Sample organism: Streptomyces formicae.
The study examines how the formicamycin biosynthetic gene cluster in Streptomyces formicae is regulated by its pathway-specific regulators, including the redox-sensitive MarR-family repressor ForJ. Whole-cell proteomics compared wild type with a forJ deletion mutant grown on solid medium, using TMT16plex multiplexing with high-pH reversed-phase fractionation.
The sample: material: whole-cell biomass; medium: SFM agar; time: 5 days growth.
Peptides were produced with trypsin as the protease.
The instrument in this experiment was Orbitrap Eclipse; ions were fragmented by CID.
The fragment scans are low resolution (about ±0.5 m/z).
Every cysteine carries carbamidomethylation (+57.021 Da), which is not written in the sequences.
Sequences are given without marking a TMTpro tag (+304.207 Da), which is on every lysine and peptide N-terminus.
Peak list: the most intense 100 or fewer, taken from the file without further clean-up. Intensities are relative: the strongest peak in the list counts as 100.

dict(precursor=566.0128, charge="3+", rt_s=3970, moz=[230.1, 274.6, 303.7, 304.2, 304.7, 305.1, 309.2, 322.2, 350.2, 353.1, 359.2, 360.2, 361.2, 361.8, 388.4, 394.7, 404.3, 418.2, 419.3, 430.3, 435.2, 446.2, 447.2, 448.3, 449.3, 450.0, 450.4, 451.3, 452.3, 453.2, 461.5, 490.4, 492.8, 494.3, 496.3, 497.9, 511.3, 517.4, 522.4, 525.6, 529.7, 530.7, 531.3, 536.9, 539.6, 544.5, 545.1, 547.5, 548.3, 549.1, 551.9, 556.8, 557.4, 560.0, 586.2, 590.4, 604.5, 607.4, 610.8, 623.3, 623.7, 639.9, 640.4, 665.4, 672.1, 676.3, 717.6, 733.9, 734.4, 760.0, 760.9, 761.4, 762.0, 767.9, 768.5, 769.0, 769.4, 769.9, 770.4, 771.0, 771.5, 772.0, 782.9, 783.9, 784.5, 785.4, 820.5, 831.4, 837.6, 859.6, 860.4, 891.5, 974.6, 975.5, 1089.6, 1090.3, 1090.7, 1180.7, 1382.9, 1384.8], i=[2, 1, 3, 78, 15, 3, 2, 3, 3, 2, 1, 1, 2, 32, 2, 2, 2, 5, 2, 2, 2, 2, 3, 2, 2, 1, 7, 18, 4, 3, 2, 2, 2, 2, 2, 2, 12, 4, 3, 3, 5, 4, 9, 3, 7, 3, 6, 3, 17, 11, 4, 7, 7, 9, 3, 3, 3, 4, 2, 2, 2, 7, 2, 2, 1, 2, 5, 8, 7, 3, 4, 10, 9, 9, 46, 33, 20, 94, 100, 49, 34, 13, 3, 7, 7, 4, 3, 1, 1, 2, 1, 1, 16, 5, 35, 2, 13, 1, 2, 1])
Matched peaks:
- y2^2+, 304.2
- y3^2+, 361.8
- b1, 418.2
- b6^2+, 430.3
- y6^2+, 490.4
- b2, 517.4
- parent-18^3+, 560.0
- b3, 604.5
- y2, 607.4
- y9^2+, 639.9
- b4, 717.6
- b9^2+, 761.4
- b5-18, 770.4
- y4-17, 820.5
- b6, 859.6
- b6 13C, 860.4
- b7, 974.6
- b7 13C, 975.5
- b8, 1089.6
Peptide matches:
- LVSLAADDKR - near certain, 99%
Mods: only the fixed ones
Molecular formula: C62[13C]14H132N16[15N]4O22
Precursor error: -0.6 ppm
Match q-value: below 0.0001
From protein: L-O-lysylphosphatidylglycerol synthase (KY5_2160, A0A291Q6K3)
Location: 194-203
Taxon: Streptomyces formicae
Measured neutral mass: 1695.017 Da
Order taken from the database: none